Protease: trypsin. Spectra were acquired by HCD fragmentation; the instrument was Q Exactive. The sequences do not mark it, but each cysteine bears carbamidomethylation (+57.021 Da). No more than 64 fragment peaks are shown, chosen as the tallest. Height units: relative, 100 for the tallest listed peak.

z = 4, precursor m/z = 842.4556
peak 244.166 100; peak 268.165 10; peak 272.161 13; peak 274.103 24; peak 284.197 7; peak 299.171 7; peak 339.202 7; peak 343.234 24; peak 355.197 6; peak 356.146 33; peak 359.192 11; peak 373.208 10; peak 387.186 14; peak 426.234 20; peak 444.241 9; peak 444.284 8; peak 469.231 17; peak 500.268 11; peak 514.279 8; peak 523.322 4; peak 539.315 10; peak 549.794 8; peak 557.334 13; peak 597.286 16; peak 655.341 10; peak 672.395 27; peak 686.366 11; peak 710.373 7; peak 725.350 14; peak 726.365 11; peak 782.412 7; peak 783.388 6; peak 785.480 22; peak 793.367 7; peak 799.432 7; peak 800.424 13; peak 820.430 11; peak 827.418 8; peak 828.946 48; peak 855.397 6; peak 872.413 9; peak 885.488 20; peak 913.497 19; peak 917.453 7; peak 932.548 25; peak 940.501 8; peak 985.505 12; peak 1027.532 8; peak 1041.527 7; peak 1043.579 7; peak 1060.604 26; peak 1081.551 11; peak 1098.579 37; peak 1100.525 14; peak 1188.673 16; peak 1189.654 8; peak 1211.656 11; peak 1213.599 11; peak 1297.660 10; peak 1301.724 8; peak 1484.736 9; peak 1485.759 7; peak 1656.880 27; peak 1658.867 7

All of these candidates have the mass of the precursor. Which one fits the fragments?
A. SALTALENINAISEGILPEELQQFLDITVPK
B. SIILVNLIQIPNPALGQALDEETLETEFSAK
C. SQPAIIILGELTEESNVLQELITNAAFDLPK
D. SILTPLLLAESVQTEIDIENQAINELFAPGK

A, that is, SALTALENINAISEGILPEELQQFLDITVPK. For the b and y ions, the match counts are 23 for A, 0 for B, 1 for C and 1 for D.

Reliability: 99%
Peaks accounted for:
244.166: y2
272.161: b3
274.103: int. SEG
284.197: int. GIL
299.171: int. INA
343.234: y3
355.197: b4-H2O
356.146: int. PEE
373.208: b4
387.186: int. ISEG
426.234: b5-H2O
444.241: b5
444.284: y4
469.231: int. LPEE
539.315: b6-H2O
557.334: b6
597.286: int. PEELQ
672.395: y6
686.366: b7
725.350: int. PEELQQ
782.412: b8-H2O
783.388: b8-NH3
785.480: y7
800.424: b8
820.430: y14-NH3²⁺
828.946: y14²⁺
885.488: y15²⁺
913.497: b9
932.548: y8
1027.532: b10
1043.579: y9-NH3
1060.604: y9
1081.551: b11-NH3
1098.579: b11
1188.673: y10
1211.656: b12
1301.724: y11
1484.736: b15
1656.880: y14